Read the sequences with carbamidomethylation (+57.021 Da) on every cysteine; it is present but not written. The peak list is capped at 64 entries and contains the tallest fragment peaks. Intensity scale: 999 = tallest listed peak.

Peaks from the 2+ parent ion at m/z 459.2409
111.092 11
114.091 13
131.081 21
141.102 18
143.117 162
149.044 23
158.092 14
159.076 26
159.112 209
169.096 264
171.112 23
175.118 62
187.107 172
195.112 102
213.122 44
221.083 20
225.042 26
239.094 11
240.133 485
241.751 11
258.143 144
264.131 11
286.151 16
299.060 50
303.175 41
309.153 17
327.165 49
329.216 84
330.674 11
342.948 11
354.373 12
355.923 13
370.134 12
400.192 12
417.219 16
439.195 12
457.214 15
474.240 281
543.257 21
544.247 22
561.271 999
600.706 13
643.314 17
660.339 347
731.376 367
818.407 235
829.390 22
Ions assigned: 175.118 y1; 303.175 y2; 417.219 y3; 474.240 y4; 561.271 y5; 660.339 y6; 330.674 y6^2; 731.376 y7; 818.407 y8; 187.107 b2; 258.143 b3; 158.092 y1-NH3; 286.151 y2-NH3; 400.192 y3-NH3; 457.214 y4-NH3; 543.257 y5-H2O; 544.247 y5-NH3; 643.314 y6-NH3; 169.096 b2-H2O; 240.133 b3-H2O; 159.112 a2; 131.081 int(SA-CO); 143.117 int(AV-CO); 159.076 int(SA); 171.112 int(AV)
Top hit: VSAVSGNQR
Assignment confidence: secure, 99%
PTMs: none | Formula: C36H64N14O14 | Intensity explained: 87% | Bond coverage: 8 of 8 | From protein: Fibronectin type 3 and ankyrin repeat domains protein 1 (FANK1, Q8TC84) | Residues: 251-259 | Organism: Homo sapiens | Precursor neutral mass: 916.467 Da

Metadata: The analysed material came from Homo sapiens. Protein cleavage by trypsin. How were the ions fragmented? By HCD.